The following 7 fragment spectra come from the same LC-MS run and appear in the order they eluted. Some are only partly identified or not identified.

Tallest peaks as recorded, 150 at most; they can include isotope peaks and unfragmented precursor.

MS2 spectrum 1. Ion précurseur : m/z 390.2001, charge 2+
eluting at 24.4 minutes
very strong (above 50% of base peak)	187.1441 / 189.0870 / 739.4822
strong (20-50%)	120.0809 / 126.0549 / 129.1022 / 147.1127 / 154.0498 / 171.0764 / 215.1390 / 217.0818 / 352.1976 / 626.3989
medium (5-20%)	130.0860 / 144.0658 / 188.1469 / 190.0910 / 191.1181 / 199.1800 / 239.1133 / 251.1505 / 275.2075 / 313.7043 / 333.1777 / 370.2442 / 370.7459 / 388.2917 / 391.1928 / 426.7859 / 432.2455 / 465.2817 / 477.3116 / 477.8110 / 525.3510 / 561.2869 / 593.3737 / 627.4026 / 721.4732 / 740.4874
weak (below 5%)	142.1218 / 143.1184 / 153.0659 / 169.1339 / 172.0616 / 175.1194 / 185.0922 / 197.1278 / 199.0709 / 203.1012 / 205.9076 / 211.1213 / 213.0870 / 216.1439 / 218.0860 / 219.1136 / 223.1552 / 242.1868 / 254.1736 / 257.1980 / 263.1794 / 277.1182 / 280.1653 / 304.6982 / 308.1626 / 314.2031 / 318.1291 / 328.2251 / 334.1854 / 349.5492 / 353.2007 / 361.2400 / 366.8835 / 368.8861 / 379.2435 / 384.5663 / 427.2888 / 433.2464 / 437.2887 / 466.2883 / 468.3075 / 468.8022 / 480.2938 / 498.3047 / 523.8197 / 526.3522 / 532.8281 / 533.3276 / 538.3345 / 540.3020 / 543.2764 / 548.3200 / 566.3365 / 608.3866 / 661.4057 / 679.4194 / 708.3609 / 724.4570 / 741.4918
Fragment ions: y1 +K (147.1127) | y3 +GE (333.1777) | y4 +V (432.2455) | y5 +E (561.2869) | y6 +F (708.3609) | b2 +AF (219.1136) | y1-H2O (129.1022) | y1-NH3 (130.0860) | y5-H2O (543.2764) | a2 (191.1181) | imm. F (120.0809) | y4 13C (433.2464)
Suggested sequence: AFEVGEK
Assignment confidence: 80%
Another precursor seems to contribute: SETLLTHLKK [z=3] - b2 (217.0818) | y2 (275.2075) | b3 (318.1291) | y3 (388.2917) | y4 (525.3510) | y5 (626.3989) | y6 (739.4822)

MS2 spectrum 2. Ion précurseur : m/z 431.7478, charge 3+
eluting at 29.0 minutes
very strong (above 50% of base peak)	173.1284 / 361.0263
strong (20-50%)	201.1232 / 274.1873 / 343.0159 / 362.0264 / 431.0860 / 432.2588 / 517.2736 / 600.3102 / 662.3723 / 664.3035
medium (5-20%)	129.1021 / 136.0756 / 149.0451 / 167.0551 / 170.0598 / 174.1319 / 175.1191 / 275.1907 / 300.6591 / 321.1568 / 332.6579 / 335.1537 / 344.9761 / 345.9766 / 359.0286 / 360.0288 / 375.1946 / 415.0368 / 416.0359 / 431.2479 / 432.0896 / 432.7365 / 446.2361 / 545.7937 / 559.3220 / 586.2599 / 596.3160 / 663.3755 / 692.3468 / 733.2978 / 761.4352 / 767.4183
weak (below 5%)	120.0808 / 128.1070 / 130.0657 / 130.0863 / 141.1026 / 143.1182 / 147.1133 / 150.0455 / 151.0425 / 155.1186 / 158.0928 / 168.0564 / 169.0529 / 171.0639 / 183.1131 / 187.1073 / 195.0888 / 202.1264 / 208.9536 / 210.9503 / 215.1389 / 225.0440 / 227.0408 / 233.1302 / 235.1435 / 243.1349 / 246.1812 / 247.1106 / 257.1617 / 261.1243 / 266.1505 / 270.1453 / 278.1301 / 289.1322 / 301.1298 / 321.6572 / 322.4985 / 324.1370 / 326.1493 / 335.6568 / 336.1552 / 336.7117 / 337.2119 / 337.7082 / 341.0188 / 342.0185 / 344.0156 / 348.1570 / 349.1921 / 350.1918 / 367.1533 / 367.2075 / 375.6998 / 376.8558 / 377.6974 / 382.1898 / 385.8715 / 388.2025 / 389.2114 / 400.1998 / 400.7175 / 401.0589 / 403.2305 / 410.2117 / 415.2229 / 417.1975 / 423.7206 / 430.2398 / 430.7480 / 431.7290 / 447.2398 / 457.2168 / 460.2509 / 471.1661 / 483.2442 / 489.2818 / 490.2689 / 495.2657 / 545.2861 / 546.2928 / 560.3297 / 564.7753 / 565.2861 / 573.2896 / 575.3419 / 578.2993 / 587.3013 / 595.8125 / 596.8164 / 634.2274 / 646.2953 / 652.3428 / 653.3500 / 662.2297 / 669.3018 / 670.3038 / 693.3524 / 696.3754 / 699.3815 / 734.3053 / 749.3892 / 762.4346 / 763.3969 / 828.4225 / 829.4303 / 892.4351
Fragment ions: none
Suggested sequence: no reliable match

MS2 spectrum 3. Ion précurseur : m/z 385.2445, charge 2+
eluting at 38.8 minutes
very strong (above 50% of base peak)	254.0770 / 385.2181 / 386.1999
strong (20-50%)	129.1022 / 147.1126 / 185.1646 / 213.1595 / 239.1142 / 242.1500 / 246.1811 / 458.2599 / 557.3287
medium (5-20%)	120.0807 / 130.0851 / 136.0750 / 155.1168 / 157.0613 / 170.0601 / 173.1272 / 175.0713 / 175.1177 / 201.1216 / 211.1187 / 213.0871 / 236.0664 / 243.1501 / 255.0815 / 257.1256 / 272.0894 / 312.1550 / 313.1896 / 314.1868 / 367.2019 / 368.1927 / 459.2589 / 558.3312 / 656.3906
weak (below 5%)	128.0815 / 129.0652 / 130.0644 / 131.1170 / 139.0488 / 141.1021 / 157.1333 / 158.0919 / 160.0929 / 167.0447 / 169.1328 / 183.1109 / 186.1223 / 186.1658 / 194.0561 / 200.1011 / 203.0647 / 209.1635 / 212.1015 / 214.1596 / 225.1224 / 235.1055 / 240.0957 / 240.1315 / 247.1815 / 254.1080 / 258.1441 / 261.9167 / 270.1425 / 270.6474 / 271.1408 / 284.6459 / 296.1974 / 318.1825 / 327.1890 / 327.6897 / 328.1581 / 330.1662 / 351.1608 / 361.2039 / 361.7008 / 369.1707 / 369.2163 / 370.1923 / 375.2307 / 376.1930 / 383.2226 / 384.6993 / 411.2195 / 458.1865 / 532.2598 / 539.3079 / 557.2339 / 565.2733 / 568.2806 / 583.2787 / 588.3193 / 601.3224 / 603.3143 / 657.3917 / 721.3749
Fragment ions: y1 +K (147.1126) | y2 +V (246.1811) | y3 +D (361.2039) | y4 +P (458.2599) | y5 +V (557.3287) | y6 +V (656.3906) | b2 +LV (213.1595) | y1-H2O (129.1022) | y1-NH3 (130.0851) | a2 (185.1646) | int. VVP (296.1974) | int. VPD (312.1550) | a2 13C (186.1658) | y4 13C (459.2589) | y5 13C (558.3312) | y6 13C (657.3917)
Suggested sequence: LVVPDVK
Assignment confidence: 95%
Molecular formula: C36H64N8O10
Organism: Dicentrarchus labrax
Residues the ladder does not order: none

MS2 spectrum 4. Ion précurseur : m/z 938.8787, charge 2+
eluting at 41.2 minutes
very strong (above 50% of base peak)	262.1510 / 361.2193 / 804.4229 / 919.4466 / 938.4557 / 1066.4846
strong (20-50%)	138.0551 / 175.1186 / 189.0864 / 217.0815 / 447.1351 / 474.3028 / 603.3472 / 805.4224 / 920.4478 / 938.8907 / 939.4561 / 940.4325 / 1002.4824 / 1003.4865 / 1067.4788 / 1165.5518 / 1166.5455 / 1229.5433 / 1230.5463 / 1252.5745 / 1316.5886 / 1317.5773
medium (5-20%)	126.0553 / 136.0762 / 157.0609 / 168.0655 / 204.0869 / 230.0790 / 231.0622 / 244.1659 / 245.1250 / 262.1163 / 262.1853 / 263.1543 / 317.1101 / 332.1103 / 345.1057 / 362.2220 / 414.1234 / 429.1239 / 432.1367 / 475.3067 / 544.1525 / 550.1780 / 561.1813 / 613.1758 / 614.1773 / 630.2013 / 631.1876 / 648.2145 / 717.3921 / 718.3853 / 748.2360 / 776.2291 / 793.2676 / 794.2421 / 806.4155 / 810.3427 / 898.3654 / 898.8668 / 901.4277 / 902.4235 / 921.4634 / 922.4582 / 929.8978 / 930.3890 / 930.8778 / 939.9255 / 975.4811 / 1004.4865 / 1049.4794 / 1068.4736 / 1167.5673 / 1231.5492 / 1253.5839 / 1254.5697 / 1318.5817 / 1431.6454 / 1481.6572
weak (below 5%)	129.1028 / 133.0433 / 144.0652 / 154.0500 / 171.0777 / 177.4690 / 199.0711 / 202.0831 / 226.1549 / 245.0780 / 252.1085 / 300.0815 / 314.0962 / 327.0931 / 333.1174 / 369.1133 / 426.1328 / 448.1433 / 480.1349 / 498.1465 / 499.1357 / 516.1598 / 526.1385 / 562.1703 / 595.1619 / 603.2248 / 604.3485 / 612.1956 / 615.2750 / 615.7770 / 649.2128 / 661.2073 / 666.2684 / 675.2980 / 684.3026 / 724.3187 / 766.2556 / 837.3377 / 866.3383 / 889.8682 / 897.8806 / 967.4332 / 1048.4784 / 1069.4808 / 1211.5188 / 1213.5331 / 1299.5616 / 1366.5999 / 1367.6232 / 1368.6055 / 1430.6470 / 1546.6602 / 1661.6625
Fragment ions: none
Suggested sequence: no reliable match

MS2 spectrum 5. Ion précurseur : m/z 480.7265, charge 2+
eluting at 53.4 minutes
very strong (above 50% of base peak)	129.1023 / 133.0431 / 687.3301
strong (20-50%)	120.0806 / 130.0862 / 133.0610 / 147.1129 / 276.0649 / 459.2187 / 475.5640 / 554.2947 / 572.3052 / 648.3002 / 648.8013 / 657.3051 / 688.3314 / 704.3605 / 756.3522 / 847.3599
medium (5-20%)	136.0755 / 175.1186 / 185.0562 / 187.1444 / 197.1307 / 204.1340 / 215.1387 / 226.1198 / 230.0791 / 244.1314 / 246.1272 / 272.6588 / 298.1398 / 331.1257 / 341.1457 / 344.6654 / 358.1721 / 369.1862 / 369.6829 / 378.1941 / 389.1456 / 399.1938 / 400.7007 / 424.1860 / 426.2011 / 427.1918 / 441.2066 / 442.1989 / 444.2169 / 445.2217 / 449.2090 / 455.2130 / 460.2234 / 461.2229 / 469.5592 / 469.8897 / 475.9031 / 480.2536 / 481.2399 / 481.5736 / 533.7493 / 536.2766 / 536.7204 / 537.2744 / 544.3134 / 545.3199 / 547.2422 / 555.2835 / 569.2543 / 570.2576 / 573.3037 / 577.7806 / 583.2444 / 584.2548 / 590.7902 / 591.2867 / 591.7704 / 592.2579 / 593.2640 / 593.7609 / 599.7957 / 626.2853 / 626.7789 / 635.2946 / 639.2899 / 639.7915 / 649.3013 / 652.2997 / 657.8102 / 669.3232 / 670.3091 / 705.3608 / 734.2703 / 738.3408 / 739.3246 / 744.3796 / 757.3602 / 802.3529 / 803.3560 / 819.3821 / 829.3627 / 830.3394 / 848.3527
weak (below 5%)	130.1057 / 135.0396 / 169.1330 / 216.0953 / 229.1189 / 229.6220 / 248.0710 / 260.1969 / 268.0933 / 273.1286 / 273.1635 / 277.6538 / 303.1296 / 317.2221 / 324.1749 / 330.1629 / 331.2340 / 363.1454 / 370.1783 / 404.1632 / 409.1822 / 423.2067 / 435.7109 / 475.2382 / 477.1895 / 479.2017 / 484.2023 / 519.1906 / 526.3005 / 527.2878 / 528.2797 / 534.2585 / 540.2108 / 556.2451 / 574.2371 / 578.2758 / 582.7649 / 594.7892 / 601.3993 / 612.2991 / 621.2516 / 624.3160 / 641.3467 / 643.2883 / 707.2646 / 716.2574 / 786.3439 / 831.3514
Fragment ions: none
Suggested sequence: unknown

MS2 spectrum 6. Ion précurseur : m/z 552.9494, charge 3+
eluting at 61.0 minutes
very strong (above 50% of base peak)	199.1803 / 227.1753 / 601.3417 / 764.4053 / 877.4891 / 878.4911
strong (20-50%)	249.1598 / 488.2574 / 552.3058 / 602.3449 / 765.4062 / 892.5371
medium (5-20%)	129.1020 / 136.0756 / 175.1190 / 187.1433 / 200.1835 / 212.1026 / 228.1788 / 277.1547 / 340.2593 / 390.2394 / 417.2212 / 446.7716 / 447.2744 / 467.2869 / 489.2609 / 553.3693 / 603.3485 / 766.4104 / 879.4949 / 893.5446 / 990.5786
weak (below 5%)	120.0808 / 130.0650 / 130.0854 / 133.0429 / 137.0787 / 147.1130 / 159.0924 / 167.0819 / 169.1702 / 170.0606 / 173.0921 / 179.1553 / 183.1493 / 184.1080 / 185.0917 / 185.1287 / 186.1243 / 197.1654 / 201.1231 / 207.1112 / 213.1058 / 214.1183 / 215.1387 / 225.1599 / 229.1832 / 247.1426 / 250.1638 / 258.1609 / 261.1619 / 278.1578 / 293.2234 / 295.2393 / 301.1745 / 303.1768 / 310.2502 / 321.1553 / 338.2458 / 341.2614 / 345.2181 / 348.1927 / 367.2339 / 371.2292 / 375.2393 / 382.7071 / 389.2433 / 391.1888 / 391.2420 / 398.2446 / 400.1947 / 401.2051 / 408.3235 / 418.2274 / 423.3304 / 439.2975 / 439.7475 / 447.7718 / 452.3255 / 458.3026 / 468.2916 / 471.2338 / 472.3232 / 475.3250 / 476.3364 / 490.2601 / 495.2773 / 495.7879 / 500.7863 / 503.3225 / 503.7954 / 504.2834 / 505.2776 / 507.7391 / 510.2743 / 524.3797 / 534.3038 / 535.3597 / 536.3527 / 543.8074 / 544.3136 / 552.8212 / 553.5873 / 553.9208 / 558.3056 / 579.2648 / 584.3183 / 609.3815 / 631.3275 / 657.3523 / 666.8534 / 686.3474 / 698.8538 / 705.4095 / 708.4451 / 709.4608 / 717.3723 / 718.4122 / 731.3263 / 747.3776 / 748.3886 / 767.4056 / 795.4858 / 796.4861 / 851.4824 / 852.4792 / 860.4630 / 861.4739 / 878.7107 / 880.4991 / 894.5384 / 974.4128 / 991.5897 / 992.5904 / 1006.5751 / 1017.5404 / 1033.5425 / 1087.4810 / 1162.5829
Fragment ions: none
Suggested sequence: unassigned

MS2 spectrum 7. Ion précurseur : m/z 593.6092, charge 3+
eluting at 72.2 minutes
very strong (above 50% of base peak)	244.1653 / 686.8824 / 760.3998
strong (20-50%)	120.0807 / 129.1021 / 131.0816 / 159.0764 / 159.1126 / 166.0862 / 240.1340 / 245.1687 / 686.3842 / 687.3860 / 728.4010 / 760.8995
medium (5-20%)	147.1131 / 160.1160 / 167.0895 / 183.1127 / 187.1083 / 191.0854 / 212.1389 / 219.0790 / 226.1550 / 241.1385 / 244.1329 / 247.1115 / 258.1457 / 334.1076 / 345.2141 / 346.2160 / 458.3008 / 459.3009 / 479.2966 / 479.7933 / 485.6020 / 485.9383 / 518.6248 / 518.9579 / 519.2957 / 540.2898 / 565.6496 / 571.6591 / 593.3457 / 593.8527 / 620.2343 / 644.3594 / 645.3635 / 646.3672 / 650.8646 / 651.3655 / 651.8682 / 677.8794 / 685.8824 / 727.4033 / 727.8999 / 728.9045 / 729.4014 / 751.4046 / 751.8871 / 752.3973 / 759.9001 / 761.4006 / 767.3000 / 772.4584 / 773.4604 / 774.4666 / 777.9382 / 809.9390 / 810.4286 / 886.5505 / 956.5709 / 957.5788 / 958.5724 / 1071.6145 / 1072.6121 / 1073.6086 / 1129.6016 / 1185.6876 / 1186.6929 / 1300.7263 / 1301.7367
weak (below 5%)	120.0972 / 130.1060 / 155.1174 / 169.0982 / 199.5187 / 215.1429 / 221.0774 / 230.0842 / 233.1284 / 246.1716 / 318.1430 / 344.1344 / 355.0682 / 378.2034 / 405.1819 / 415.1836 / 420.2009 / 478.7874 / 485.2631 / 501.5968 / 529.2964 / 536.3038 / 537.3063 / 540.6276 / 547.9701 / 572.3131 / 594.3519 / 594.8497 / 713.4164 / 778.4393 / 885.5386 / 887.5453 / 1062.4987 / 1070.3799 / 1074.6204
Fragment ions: none
Suggested sequence: no peptide assigned
Seems to contain ions of: ASVM(ox)ADIDALKADITPK [z=3] - y1 (147.1131) | b2 (159.0764) | y2 (244.1653) | b3 (258.1457) | y3 (345.2141) | b4 (405.1819) | y4 (458.3008) | y6 (644.3594) | y7 (772.4584) | y8 (885.5386) | y9 (956.5709)

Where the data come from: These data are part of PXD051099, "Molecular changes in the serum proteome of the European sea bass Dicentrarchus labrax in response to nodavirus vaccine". This one is from Dicentrarchus labrax. Sample details: material: blood serum. The protease used was trypsin. Which instrument? Orbitrap Exploris 480.